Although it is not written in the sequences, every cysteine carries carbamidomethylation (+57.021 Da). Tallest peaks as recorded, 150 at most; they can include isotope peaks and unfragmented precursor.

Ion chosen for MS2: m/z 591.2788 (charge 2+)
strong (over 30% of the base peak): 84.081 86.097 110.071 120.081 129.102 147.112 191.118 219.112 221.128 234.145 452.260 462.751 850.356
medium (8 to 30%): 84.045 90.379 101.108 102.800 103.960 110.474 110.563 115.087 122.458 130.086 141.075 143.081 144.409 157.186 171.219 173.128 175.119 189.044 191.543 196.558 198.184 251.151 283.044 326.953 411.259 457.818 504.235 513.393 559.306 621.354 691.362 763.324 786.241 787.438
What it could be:
1) AFLSYQHCR (90%)
Modifications: only the fixed ones
Elemental formula: C52H76N16O14S
Share of listed intensity explained: 36%
Bond coverage: 4 of 8
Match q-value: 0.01
Precursor neutral mass: 1180.543 Da
Residues whose order the peaks leave open: A1-F2, Y5-C8
Marked peaks:
imm. L/I 86.097
imm. H 110.071
imm. F 120.081
a2 191.118
b2 219.112
y6 850.356
imm. Q-NH3 84.045
y5 763.324
y1 175.119

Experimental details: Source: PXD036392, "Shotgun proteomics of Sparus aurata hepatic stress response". The origin of the sample is Sparus aurata. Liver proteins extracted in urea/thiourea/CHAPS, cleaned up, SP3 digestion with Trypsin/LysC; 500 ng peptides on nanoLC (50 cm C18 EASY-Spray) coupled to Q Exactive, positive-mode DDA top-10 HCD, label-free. The sample: material: liver; trial: net handling; time: 45 days. Protein digestion was performed with trypsin. Tandem mass spectra were obtained on Q Exactive.